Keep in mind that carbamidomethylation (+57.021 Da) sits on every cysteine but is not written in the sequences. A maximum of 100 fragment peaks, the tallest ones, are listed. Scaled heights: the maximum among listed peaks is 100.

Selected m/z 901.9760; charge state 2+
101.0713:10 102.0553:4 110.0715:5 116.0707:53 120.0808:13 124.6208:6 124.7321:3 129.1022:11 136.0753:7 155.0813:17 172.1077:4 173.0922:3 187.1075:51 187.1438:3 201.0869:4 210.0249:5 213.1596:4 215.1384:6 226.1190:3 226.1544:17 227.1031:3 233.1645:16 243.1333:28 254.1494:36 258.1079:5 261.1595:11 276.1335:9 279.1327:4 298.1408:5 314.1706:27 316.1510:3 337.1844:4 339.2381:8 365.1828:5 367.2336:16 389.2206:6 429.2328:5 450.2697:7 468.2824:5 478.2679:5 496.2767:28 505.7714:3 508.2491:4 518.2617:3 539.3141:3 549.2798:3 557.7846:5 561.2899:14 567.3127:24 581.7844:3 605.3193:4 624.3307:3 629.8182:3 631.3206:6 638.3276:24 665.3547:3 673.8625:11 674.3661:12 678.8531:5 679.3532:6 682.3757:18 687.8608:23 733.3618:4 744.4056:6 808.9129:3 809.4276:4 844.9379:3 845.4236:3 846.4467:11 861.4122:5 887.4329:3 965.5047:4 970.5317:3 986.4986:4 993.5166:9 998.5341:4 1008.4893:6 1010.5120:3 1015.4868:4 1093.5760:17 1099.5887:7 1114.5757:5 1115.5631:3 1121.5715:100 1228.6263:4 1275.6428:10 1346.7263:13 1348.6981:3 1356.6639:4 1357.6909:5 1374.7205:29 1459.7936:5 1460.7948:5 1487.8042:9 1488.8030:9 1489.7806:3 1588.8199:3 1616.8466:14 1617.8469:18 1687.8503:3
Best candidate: IFQETARFQPGVLEAP [very high]
Formula: C83H127N21O24 | Calculated monoisotopic mass: 1801.9363 Da | Bonds covered: 12 of 15 | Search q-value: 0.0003 | Protein: Mitogen-activated protein kinase 3 (MAPK3, P27361) | Organism: Homo sapiens | Measured neutral mass: 1801.937 Da | Stretches of unproven order: T5-R7, P10-G11
Matched peaks:
imm(Q)	101.0713
imm(E)	102.0553
y_1	116.0707
imm(F)	120.0808
internal PG	155.0813
internal TA	173.0922
y_2	187.1075
internal EA	201.0869
internal VL	213.1596
internal LE-CO	215.1384
internal QP	226.1190
a_2	233.1645
internal LE	243.1333
internal PGV	254.1494
internal QE	258.1079
b_2	261.1595
internal FQ	276.1335
y_3-H2O	298.1408
internal LEA	314.1706
y_3	316.1510
internal PGVL	367.2336
b_3	389.2206
y_4	429.2328
internal PGVLE	496.2767
b_4	518.2617
b_9++	561.2899
y_6-H2O	567.3127
b_11-NH3++	629.8182
b_11++	638.3276
b_12-H2O++	678.8531
b_12-NH3++	679.3532
y_7	682.3757
b_12++	687.8608
b_13++	744.4056
b_14++	808.9129
y_15++	845.4236
b_7	846.4467
b_8	993.5166
a_9	1093.5760
b_9	1121.5715
b_11	1275.6428
a_12	1346.7263
b_12-NH3	1357.6909
b_12	1374.7205
b_13	1487.8042
b_13 iso1	1488.8030
b_14	1616.8466
b_14 iso1	1617.8469

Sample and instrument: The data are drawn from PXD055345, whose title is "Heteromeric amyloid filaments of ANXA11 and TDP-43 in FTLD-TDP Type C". The sample was taken from Homo sapiens. The sample: material: prefrontal cortex, sarkosyl-insoluble filament extract; clinical group: FTLD-TDP type C; extract: sarkosyl-insoluble, chymotrypsin digest; fraction: 1. Proteins were digested with chymotrypsin. Tandem mass spectra were obtained on Q Exactive Plus by means of HCD fragmentation.